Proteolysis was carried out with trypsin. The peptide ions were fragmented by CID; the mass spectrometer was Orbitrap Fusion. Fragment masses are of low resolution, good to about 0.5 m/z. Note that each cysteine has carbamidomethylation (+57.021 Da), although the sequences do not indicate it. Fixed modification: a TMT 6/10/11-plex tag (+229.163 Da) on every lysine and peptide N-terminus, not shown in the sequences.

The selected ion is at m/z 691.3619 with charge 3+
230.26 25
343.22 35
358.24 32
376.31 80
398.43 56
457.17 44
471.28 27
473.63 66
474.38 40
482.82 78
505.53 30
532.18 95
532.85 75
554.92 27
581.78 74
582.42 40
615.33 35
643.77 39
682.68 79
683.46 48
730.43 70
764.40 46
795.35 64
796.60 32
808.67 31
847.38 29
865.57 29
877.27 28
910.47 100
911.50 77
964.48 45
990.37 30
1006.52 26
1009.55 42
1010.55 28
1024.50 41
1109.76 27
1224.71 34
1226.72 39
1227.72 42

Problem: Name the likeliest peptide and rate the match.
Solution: SASECTVVVDPQLNPAR
Posterior probability: 0.99

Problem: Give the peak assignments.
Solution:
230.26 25 ?
343.22 35 y3
358.24 32 ?
376.31 80 ?
398.43 56 y7++
457.17 44 y4
471.28 27 ?
473.63 66 ?
474.38 40 ?
482.82 78 ?
505.53 30 y9++
532.18 95 b8++
532.85 75 ?
554.92 27 y10++
581.78 74 b9++
582.42 40 ?
615.33 35 ?
643.77 39 ?
682.68 79 ?
683.46 48 ?
730.43 70 ?
764.40 46 b5
795.35 64 y7
796.60 32 ?
808.67 31 b13++
847.38 29 b6-H2O
865.57 29 b14++
877.27 28 ?
910.47 100 y8
911.50 77 ?
964.48 45 b7
990.37 30 ?
1006.52 26 ?
1009.55 42 y9
1010.55 28 y9 M+1
1024.50 41 ?
1109.76 27 ?
1224.71 34 ?
1226.72 39 ?
1227.72 42 ?

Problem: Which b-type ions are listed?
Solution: b5, b7, b8, b9, b13 and b14.

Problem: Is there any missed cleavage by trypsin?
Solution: None.

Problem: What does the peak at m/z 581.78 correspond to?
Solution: Ion b9++ is the peak at m/z 581.78: the first 9 residues (SASECTVVV), charge 2+.